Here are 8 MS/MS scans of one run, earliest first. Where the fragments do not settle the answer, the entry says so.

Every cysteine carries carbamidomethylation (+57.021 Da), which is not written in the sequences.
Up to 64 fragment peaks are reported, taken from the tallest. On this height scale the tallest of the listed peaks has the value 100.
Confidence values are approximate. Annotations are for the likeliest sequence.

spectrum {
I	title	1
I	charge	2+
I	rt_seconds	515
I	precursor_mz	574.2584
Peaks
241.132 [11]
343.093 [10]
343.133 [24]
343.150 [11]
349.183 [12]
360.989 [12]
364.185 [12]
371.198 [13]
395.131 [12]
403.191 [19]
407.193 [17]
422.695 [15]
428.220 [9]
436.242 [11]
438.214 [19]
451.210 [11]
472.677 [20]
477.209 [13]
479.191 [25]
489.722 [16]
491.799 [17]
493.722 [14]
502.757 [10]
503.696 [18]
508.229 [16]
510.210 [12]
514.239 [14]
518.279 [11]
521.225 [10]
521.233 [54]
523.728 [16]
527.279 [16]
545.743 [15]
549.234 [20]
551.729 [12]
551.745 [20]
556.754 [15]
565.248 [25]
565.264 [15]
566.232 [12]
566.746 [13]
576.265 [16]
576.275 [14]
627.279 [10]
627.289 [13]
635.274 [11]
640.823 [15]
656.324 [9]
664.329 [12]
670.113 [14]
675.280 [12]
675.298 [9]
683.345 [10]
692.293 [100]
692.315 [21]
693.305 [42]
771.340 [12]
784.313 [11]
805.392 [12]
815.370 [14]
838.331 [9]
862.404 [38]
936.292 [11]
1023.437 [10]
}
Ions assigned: none made
Proposed sequence: unidentified

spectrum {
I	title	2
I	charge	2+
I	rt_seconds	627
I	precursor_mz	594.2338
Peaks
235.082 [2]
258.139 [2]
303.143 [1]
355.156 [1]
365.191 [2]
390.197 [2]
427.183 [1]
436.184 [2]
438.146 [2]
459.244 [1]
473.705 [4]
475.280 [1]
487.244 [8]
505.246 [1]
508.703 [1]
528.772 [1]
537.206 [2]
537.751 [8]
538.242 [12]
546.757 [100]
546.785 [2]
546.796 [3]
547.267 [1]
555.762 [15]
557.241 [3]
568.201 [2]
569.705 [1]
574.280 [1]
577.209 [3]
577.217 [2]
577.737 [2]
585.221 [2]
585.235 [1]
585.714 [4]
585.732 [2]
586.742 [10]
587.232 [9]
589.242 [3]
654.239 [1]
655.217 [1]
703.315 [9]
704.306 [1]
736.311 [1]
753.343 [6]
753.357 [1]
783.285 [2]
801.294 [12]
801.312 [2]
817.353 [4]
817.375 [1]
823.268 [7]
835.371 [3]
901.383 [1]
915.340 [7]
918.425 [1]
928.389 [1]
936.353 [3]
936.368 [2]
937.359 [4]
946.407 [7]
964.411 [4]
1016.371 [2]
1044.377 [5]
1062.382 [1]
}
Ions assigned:
- 436.18: y3
- 823.27: y6
- 936.35: y7
- 537.21: y8^2
- 365.19: b3
- 235.08: b2-NH3
- 585.22: prec-H2O^2
- 585.71: prec-NH3^2
Proposed sequence: NHLGSY[+79.9663]ECK (high)

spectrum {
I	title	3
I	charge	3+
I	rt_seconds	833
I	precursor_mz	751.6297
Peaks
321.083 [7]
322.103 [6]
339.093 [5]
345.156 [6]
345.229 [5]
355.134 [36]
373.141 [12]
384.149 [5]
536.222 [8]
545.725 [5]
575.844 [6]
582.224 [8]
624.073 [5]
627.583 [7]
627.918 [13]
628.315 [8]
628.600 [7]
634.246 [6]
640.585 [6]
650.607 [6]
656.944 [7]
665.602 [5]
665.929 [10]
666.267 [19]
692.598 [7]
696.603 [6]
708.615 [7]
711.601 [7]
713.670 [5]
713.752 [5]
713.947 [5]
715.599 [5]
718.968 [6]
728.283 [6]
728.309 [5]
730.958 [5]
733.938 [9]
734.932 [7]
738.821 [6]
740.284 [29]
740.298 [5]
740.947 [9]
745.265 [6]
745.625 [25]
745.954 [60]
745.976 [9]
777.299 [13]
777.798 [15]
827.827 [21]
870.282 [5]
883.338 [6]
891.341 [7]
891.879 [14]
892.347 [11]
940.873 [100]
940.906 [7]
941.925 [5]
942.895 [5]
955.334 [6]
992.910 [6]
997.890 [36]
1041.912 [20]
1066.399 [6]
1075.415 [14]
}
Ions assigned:
- 777.30: y14^2
- 827.83: y15^2
- 892.35: y16^2
- 940.87: y17^2
- 997.89: y18^2
- 665.60: y18^3
- 373.14: b4
- 728.31: y14-H3PO4^2
- 883.34: y16-H2O^2
- 891.88: y17-H3PO4^2
- 355.13: b4-H2O
- 582.22: b6-NH3
- 718.97: prec-H3PO4^3
- 745.63: prec-H2O^3
- 745.95: prec-NH3^3
- 777.80: y14^2+i
Proposed sequence: NGSNPETTTSGGCHS[+79.9663]PEDTPK (moderate); or NGSNPETTTSGGCHSPEDT[+79.9663]PK (very low)
The fragments leave the site open.

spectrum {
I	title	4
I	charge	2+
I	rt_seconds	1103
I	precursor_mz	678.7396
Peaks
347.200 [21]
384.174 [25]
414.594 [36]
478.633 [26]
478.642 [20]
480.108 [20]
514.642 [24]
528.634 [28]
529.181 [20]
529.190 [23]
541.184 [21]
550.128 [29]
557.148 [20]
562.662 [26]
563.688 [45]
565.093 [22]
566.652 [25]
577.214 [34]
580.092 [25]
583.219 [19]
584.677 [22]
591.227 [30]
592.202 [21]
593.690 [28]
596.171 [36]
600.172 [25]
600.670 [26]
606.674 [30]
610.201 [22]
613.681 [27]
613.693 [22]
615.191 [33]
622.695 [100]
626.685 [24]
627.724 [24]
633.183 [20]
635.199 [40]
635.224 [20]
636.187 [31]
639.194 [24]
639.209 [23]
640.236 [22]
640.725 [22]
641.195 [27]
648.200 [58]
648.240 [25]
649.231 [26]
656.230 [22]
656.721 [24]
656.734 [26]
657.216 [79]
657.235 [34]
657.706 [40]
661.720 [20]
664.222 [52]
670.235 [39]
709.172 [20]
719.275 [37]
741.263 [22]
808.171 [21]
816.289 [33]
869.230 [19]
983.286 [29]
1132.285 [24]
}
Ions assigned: none made
Proposed sequence: unknown

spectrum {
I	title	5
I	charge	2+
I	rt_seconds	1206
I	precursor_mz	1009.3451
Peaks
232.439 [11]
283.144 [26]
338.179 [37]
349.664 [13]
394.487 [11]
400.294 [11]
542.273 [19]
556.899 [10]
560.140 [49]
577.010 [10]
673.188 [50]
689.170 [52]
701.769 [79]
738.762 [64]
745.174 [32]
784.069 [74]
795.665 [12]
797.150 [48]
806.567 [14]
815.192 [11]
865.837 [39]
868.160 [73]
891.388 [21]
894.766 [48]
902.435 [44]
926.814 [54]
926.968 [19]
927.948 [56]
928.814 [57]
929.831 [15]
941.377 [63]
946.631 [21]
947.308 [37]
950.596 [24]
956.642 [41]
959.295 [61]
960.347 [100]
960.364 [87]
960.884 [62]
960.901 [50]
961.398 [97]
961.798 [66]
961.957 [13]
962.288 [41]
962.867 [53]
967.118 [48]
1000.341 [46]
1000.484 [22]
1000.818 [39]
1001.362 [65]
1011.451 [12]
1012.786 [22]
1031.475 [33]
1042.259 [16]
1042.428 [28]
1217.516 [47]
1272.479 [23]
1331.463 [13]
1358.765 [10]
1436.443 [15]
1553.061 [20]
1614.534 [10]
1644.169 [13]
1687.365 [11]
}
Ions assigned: none made
Proposed sequence: not identified

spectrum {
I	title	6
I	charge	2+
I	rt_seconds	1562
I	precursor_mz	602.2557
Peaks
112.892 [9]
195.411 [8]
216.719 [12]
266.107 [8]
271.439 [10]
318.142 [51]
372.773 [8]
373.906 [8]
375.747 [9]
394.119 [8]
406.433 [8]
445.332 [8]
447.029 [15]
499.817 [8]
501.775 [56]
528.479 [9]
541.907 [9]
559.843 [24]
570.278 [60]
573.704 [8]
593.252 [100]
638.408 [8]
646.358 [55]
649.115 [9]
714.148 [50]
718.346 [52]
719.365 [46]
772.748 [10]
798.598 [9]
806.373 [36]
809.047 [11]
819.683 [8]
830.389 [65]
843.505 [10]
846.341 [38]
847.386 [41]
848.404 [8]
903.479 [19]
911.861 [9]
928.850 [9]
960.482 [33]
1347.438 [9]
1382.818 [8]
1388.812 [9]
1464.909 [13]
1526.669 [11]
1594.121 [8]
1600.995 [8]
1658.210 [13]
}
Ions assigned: none made
Proposed sequence: unknown

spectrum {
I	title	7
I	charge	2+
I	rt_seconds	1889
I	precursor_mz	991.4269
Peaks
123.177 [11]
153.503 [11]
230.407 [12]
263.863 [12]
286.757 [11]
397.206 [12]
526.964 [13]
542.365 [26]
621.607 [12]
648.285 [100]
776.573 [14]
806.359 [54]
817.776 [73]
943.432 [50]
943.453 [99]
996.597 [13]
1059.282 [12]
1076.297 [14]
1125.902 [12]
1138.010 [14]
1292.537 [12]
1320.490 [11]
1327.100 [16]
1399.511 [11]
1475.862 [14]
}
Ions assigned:
- 397.21: y3
- 943.45: b8
Proposed sequence: DEIMALRNECSS[+79.9663]VYSK (very low); or DEIMALRNECS[+79.9663]SVYSK (very low)
The fragments leave the site open.

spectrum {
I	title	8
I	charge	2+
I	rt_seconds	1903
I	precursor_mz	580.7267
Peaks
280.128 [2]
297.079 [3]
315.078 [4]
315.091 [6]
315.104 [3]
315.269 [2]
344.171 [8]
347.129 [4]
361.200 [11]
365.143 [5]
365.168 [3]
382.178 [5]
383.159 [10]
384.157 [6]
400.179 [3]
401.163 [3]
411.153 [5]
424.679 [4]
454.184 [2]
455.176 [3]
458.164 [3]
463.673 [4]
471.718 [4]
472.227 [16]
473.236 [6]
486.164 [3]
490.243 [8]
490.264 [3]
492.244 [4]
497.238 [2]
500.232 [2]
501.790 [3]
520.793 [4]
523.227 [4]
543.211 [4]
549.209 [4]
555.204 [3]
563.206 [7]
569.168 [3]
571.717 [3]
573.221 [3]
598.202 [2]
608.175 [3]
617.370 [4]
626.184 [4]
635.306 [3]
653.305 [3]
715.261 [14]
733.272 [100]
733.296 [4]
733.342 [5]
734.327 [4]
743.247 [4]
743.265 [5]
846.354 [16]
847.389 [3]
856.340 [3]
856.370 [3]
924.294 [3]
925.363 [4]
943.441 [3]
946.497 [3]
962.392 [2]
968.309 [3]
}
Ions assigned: none made
Proposed sequence: unassigned

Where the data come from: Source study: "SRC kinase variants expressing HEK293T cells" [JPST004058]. This sample is of Homo sapiens origin. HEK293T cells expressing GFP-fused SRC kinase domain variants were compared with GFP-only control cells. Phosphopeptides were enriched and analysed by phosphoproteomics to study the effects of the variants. Sample conditions: strain: HEK293T; material: cell lysate; extract: TiO2 phosphopeptide enrichment. The proteins had been digested by trypsin.